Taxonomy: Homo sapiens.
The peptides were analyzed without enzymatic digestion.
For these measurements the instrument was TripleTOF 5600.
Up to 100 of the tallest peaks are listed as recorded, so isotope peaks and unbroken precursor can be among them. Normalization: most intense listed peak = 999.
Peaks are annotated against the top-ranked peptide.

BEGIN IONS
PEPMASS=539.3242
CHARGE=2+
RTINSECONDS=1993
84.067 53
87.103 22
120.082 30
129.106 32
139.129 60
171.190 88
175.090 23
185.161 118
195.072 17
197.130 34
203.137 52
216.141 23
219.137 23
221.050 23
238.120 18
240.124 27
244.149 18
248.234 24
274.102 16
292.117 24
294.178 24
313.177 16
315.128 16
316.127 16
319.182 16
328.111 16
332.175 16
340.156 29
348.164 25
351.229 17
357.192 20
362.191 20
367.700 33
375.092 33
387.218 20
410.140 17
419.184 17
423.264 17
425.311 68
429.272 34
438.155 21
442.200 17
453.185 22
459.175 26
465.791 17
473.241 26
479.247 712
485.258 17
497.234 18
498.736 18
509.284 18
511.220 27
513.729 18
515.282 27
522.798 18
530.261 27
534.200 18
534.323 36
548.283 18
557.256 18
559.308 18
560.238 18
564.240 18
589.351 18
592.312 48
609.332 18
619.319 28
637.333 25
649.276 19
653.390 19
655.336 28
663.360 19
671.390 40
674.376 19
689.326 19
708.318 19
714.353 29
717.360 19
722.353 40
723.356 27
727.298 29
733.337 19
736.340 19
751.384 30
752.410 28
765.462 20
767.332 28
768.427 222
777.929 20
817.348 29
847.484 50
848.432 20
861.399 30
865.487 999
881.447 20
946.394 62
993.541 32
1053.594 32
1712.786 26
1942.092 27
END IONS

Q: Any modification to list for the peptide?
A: No, nothing to report.

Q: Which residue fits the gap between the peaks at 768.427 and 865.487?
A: It works out to 97.060, which fits proline (P) (residue mass 97.053).

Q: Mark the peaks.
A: y8 = 865.487; y7 = 768.427; a2 = 185.161; y2 = 203.137; y8-18 = 847.484; y6 = 671.390; y5 = 515.282; PRQPSA internal = 637.333; y4 = 387.218

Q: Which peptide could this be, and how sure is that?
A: VLPPRQPSAL (99%)